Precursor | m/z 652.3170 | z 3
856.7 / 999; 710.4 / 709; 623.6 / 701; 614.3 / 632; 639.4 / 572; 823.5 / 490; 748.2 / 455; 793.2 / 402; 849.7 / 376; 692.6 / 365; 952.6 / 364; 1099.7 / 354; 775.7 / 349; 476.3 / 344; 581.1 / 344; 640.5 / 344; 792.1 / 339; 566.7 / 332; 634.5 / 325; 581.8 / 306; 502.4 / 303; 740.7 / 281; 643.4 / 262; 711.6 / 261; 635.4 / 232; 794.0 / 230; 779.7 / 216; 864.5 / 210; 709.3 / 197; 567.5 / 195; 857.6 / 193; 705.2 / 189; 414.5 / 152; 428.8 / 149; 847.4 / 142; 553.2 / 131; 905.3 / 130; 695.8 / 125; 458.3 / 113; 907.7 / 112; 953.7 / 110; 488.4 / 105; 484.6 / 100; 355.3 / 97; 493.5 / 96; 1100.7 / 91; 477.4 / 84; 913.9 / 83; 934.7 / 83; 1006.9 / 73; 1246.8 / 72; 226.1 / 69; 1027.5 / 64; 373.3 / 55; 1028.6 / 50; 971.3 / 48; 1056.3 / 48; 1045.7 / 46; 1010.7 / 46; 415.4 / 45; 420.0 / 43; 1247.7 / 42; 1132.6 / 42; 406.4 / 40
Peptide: DKEAQHFFELAYPTMK, probability 99%
Monoisotopic mass: 1953.9295 Da
Mass error: -0.2 ppm
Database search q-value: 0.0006
From protein: Uncharacterized protein (NWMN_1374, A0A0H3KCT4)
Protein positions: 351-366
Protein's organism: Staphylococcus aureus
Measured neutral mass: 1953.929 Da
Residues whose order the peaks leave open: D1-K2, A4-Q5, P13-M15
Marked peaks:
b2-H2O: 226.1
b6++ or b3-H2O: 355.3
b3: 373.3
b7++: 428.8
y4-H2O: 458.3
y4: 476.3
y4 iso1: 477.4
b8-H2O++: 493.5
b8++: 502.4
b9++: 566.7
y15+++ or b10-H2O++: 614.3
b10++: 623.6
y5: 639.4
y11++: 692.6
b6: 709.3
y6: 710.4
y6 iso1: 711.6
b12++: 740.7
y13++: 792.1
y7: 823.5
y14-H2O++: 847.4
y14++: 856.7
b15++: 905.3
y8: 952.6
y8 iso1: 953.7
y9: 1099.7
y9 iso1: 1100.7
b9: 1132.6
y10: 1246.8
y10 iso1: 1247.7

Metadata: Sample: Staphylococcus aureus subsp. aureus str. Newman. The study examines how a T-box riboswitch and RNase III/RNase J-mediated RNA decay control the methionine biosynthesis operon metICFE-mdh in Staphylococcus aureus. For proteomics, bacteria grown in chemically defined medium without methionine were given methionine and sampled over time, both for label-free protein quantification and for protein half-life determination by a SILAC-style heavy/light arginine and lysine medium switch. Sample conditions: strain: Newman; material: cells; medium: chemically defined medium without methionine; treatment: methionine addition after methionine deprivation; dose: 10 mM methionine. The digestion used trypsin. Low-resolution MS/MS; allow 0.5 m/z on fragment masses.